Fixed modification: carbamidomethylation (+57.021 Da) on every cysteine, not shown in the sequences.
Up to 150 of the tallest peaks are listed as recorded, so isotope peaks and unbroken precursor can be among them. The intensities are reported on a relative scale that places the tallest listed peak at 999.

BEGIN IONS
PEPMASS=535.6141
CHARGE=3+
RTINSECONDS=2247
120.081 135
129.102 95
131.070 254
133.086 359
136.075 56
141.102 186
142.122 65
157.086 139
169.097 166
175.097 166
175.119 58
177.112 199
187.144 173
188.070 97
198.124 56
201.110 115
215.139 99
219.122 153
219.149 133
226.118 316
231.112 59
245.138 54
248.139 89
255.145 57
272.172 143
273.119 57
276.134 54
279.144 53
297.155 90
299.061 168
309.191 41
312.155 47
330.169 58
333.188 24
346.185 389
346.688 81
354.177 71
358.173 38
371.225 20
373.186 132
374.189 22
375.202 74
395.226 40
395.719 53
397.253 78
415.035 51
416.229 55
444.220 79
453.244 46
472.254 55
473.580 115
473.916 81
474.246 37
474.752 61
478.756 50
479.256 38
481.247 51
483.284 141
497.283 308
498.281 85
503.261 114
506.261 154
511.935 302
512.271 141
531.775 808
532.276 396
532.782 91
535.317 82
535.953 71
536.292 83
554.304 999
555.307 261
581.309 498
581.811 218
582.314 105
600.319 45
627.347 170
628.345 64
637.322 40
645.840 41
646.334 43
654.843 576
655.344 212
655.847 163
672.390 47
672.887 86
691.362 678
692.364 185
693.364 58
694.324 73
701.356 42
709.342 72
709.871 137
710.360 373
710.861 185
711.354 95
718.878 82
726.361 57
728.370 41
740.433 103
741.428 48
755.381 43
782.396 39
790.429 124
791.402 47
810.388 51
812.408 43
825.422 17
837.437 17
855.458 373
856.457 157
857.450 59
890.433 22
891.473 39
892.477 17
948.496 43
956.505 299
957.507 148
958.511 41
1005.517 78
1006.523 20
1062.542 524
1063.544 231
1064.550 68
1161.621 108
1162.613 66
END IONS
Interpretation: APQFVGGGTVHGPQPR
ID confidence: confident, 99%
Lower-ranked matches: none
Modifications: none
Theoretical neutral mass: 1603.8219 Da
Error: -0.9 ppm
Cleavages seen: 14 of 15
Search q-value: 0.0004
Order not shown by the fragments: P13-Q14
Peaks accounted for: [(554.304, "y5"), (531.775, "y11(2+)"), (691.362, "y6"), (654.843, "y13(2+)"), (1062.542, "y11"), (581.309, "y12(2+)"), (532.276, "y11(2+)+i"), (346.185, "y6(2+)"), (710.360, "y14-17(2+)"), (226.118, "internal PQ"), (497.283, "y4"), (511.935, "y15(3+)"), (555.307, "y5+i"), (1063.544, "y11+i"), (581.811, "y12(2+)+i"), (655.344, "y13(2+)+i"), (141.102, "a2"), (710.861, "y14-17(2+)+i"), (692.364, "y6+i"), (169.097, "b2"), (655.847, "y13(2+)+2i"), (272.172, "y2"), (512.271, "y15(3+)+i"), (709.871, "y14-18(2+)"), (120.081, "F immonium"), (373.186, "internal PQF"), (790.429, "y7"), (503.261, "y10(2+)"), (1161.621, "y12"), (582.314, "y12(2+)+2i"), (532.782, "y11(2+)+2i"), (297.155, "b3"), (248.139, "internal QF-28"), (498.281, "y4+i"), (718.878, "y14(2+)"), (346.688, "y6(2+)+i"), (444.220, "b4"), (1005.517, "y10"), (375.202, "internal QFV"), (1064.550, "y11+2i"), (474.752, "y9(2+)"), (693.364, "y6+2i"), (175.119, "y1"), (273.119, "internal GGGT"), (255.145, "y2-17"), (198.124, "internal PQ-28"), (472.254, "internal PQFV"), (416.229, "a4"), (276.134, "internal QF"), (279.144, "b3-18"), (395.719, "y7(2+)"), (600.319, "b6"), (948.496, "y9"), (646.334, "y13-17(2+)"), (645.840, "y13-18(2+)"), (891.473, "y8"), (374.189, "internal PQF+i"), (1006.523, "y10+i"), (892.477, "y8+i")]

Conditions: Protease: trypsin. Acquisition: HCD on Q Exactive.